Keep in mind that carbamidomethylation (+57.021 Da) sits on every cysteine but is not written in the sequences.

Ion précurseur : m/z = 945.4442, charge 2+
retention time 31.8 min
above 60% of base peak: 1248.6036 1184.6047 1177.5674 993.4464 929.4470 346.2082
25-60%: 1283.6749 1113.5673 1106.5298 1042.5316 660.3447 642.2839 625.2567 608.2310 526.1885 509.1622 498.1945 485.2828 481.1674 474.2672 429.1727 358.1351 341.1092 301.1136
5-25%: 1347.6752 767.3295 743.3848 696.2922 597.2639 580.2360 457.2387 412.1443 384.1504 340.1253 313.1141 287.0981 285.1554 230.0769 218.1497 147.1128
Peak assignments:
mz,ion
147.1128,y1 +K
218.1497,y2 +A
346.2082,y4 +GA
474.2672,y5 +Q
660.3447,y6 +W
993.4464,y9 +GEM(ox)
1106.5298,y10 +L
1177.5674,y11 +A
1248.6036,y12 +A
1347.6752,y13 +V
358.1351,b4
429.1727,b5 +A
642.2839,b7 +NV
457.2387,y5-NH3
743.3848,y7-CH4SO
929.4470,y9-CH4SO
1042.5316,y10-CH4SO
1113.5673,y11-CH4SO
1184.6047,y12-CH4SO
1283.6749,y13-CH4SO
340.1253,b4-H2O
341.1092,b4-NH3
412.1443,b5-NH3
526.1885,b6-NH3
625.2567,b7-NH3
696.2922,b8-NH3
767.3295,b9-NH3
230.0769,internal-ND
285.1554,internal-ANV
287.0981,internal-GND
301.1136,internal-NDA
Suggested sequence: AGNDANVAALGEM(ox)WQGAAK
Posterior probability: 0.99
Lower-ranked matches: none
Mods: oxidation on M13
Elemental formula: C79H124N24O28S
Precursor mass error: +0.0 ppm
Cleavages seen: 12 of 18
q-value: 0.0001

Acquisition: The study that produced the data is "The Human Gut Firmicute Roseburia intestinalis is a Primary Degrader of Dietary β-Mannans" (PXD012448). The biological source of the sample is Roseburia intestinalis L1-82. Experimental condition: strain: L1-82; genome: PRJNA30005; medium: YCFA with 0.5% glucose; time: mid-exponential phase. The protein sample was treated with trypsin for digestion. Tandem mass spectra were obtained on Q Exactive by means of HCD fragmentation.